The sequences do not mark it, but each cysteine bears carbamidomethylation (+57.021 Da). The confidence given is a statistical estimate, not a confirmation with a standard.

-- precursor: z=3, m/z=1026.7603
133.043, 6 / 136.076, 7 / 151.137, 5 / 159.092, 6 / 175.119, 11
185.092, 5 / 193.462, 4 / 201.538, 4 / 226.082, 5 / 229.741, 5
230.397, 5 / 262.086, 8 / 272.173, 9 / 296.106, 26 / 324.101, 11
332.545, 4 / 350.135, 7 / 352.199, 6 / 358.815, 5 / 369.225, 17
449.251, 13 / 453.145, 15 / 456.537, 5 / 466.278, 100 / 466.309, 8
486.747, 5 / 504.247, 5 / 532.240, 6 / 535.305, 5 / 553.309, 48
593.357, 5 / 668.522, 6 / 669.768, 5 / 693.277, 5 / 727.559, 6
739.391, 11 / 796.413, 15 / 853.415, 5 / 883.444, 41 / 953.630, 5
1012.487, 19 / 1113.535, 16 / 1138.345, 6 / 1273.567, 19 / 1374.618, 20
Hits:
* CYEGYSLQNDQNTMTCTESGWSPPPR | 0.99
PTMs: only the fixed ones | Chemical formula: C128H188N36O47S3 | Error: +0.0 ppm | Matched intensity: 80% | Backbone bonds with an ion: 14 of 25 | Measured neutral mass: 3077.259 Da
Fragment annotation: 175.119 -> y1, 272.173 -> y2, 369.225 -> y3, 466.278 -> y4, 553.309 -> y5, 739.391 -> y6, 796.413 -> y7, 883.444 -> y8, 1012.487 -> y9, 1113.535 -> y10, 1273.567 -> y11, 1374.618 -> y12, 324.101 -> b2, 453.145 -> b3, 352.199 -> y3-NH3, 449.251 -> y4-NH3, 535.305 -> y5-H2O, 133.043 -> a1, 296.106 -> a2, 185.092 -> internal-SP, 262.086 -> internal-TC, 350.135 -> internal-YEG, 136.076 -> imm(Y), 159.092 -> imm(W)

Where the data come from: For digestion, trypsin was used. Data were collected on Q Exactive.